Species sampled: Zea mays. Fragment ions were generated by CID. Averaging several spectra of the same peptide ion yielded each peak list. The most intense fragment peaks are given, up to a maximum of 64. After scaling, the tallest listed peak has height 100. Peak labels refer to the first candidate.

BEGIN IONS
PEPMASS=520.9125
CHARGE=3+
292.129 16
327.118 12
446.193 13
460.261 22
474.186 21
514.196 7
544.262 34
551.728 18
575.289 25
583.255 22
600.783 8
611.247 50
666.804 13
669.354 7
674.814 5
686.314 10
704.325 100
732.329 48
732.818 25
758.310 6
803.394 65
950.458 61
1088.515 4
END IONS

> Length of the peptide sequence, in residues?
Length: 12 residues.

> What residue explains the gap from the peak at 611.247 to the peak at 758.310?
A residue mass of 147.068, that of phenylalanine (F), matches the observed gap of 147.063.

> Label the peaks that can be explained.
y3: 460.26
y4: 575.29
y5: 704.33
y6: 803.39
y7: 950.46
y8(2+): 544.26
y10(2+): 674.81
y11(2+): 732.33
b4: 474.19
b5: 611.25
b6: 758.31
y5-18: 686.31
a4: 446.19
a5: 583.26
internal DNFH: 514.20
y11(2+) M+1: 732.82

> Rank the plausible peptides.
1. PDNFHFVEDWVR | confident, 99%

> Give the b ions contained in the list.
b4, b5 and b6.

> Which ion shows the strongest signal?
The peak at m/z 704.325 is y5: the last 5 residues (EDWVR), charge 1+.

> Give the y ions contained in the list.
y3, y4, y5, y6, y7, y8, y10 and y11.

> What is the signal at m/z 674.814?
m/z 674.814 represents y10(2+), namely the last 10 residues (NFHFVEDWVR), charge 2+.